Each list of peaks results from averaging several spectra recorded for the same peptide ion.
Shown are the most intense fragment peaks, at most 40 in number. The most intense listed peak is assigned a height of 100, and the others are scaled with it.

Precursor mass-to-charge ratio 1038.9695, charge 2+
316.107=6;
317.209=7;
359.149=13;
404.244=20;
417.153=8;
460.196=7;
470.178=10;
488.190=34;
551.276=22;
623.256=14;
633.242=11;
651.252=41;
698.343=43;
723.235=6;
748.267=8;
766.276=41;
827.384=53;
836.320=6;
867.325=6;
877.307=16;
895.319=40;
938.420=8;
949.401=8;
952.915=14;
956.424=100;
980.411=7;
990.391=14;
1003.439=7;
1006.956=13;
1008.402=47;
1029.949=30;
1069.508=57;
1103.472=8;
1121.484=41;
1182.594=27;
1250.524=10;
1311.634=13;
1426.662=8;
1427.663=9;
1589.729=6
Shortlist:
  ATGEEYDELIEEFM(+15.99)SAVK (confident, 99%)
Calculated mass: 2075.9245 Da; Bonds covered: 14 of 17; Protein match: NADP-dependent malic enzyme, chloroplastic (MOD1, P16243); Position in protein: 298-315
Fragment assignments: [(317.209, "y3"), (404.244, "y4"), (551.276, "y5"), (698.343, "y6"), (827.384, "y7"), (956.424, "y8"), (1069.508, "y9"), (1182.594, "y10"), (1311.634, "y11"), (1426.662, "y12"), (1589.729, "y13"), (952.915, "y16 2+"), (1003.439, "y17 2+"), (359.149, "b4"), (488.190, "b5"), (651.252, "b6"), (766.276, "b7"), (895.319, "b8"), (1008.402, "b9"), (1121.484, "b10"), (1250.524, "b11"), (938.420, "y8-H2O"), (470.178, "b5-H2O"), (633.242, "b6-H2O"), (748.267, "b7-H2O"), (877.307, "b8-H2O"), (990.391, "b9-H2O"), (1103.472, "b10-H2O"), (460.196, "a5"), (623.256, "a6"), (867.325, "a8"), (980.411, "a9"), (1006.956, "prec-CH4SO 2+"), (1029.949, "prec-H2O 2+"), (316.107, "internal GEE"), (417.153, "internal TGEE"), (1427.663, "y12 isotope")]

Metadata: Taxon: Zea mays. Ions fragmented via CID.